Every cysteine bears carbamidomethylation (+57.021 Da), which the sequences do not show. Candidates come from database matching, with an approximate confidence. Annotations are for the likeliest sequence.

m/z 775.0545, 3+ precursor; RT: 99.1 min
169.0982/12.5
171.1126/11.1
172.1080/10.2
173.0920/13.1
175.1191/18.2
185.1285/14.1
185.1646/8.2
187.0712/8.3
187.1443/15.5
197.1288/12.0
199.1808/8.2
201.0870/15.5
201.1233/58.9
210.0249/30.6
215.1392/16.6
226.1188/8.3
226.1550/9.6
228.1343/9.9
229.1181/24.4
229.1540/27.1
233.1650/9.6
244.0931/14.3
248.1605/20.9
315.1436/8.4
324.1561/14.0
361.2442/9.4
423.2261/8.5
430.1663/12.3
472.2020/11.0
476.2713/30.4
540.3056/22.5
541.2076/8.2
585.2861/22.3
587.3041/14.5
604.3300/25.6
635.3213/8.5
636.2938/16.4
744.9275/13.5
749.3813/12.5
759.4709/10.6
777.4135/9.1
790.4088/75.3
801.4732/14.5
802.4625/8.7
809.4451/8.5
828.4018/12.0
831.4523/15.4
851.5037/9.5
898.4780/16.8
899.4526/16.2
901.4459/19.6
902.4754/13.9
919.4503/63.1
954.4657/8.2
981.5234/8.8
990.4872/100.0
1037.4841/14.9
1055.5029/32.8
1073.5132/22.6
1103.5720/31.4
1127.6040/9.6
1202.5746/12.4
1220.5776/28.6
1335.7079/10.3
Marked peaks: [(248.16, "y2"), (361.24, "y3"), (476.27, "y4"), (604.33, "y5"), (790.41, "y6"), (919.45, "y7"), (990.49, "y8"), (1103.57, "y9"), (229.12, "b2"), (472.20, "b4"), (585.29, "b5"), (828.40, "b7"), (899.45, "b8"), (1073.51, "b10"), (1220.58, "b11"), (587.30, "y5-17"), (901.45, "y7-18"), (1055.50, "b10-18"), (1202.57, "b11-18"), (201.12, "a2"), (173.09, "int. AE-28"), (185.13, "int. LA"), (187.07, "int. DA"), (187.14, "int. IT-28"), (197.13, "int. IT-18"), (201.09, "int. AE"), (215.14, "int. IT"), (228.13, "int. NL"), (244.09, "int. EN"), (315.14, "int. WQ")]
Interpretation: DIENLKDASSFLAEWQN[+0.9840]ITK
Assignment confidence: confident, 98%
Runners-up: n/a
PTMs: deamidation on N17; Formula: C103H159N25O36; Mass error: +1.6 ppm; Explained intensity: 64%; Bonds covered: 14 of 19; Source protein: Amino acid transporter heavy chain SLC3A2 (SLC3A2, P08195); Location: 349-368; Organism: Homo sapiens; Measured neutral mass: 2322.142 Da

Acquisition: In terms of species, the sample is from Homo sapiens. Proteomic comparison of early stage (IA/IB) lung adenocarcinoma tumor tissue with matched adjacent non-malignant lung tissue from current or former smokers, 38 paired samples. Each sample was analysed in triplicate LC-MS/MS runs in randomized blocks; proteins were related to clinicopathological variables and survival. Sample conditions: material: lung tissue; clinical group: lung adenocarcinoma tumor; method: nanoLC-MS/MS, Q Exactive Plus, data-dependent, label-free. The proteins had been digested by trypsin. Note that fragmentation was by HCD.